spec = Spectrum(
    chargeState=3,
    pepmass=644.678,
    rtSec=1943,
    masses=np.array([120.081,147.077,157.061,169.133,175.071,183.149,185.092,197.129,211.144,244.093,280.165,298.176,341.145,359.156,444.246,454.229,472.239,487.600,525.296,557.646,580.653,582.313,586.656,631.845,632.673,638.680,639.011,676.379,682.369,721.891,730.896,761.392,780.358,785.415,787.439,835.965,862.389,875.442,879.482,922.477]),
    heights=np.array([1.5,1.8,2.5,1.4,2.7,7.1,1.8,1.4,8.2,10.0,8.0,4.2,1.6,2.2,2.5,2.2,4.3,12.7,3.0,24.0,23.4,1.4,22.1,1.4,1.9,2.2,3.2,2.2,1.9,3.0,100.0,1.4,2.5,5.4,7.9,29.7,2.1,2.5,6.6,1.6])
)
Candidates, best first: {"SSSPLPTVQLHPQSPTAGK": "almost certain"}
PTMs: none
Intensity explained: 83%
Peak identities: y8 = 785.415 | y9 = 922.477 | y11²⁺ = 582.313 | y12²⁺ = 631.845 | y13²⁺ = 682.369 | y14²⁺ = 730.896 | y15²⁺ = 787.439 | y16²⁺ = 835.965 | y16³⁺ = 557.646 | y17²⁺ = 879.482 | y17³⁺ = 586.656 | b2 = 175.071 | b4 = 359.156 | b5 = 472.239 | y14-H2O²⁺ = 721.891 | b2-H2O = 157.061 | b3-H2O = 244.093 | b4-H2O = 341.145 | b5-H2O = 454.229 | a2 = 147.077 | a5 = 444.246 | precursor-H2O³⁺ = 638.680 | int. PL-CO = 183.149 | int. SP = 185.092 | int. PL = 211.144 | int. SPL-H2O = 280.165 | int. SPL = 298.176 | int. PTVQLH = 676.379 | precursor-H2O³⁺ isotope = 639.011

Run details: Experimental condition: run type: standard. The fragmentation method was HCD. These are synthetic peptides, not a digest.